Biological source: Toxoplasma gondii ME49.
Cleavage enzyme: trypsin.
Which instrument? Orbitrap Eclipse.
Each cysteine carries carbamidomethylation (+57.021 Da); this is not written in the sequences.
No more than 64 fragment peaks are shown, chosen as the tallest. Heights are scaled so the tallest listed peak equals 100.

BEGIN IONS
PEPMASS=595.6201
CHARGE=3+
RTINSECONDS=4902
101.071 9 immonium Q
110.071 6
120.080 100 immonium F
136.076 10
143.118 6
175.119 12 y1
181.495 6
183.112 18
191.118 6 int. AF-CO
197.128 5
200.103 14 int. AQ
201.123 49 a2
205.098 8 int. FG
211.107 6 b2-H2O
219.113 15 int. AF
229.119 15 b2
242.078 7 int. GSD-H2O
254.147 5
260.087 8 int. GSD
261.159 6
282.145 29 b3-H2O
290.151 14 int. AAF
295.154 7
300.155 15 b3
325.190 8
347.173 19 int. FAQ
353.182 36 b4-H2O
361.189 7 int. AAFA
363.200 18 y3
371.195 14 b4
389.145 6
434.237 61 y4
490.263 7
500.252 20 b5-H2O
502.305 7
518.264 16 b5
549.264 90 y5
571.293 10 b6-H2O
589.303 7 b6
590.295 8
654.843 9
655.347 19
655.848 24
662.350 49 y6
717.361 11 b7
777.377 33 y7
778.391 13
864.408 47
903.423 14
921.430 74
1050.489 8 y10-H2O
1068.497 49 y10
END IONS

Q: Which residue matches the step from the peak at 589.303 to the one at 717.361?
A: For a gap of 128.058, the match is glutamine (Q), with residue mass 128.059.

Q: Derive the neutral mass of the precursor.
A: Take the m/z, subtract 1.00728, multiply what remains by 3, and you get 1783.838 Da.

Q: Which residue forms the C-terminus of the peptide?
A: Arginine (R).

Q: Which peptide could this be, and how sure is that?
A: EVAAFAQFGSDLDASTR
Estimated probability: 99%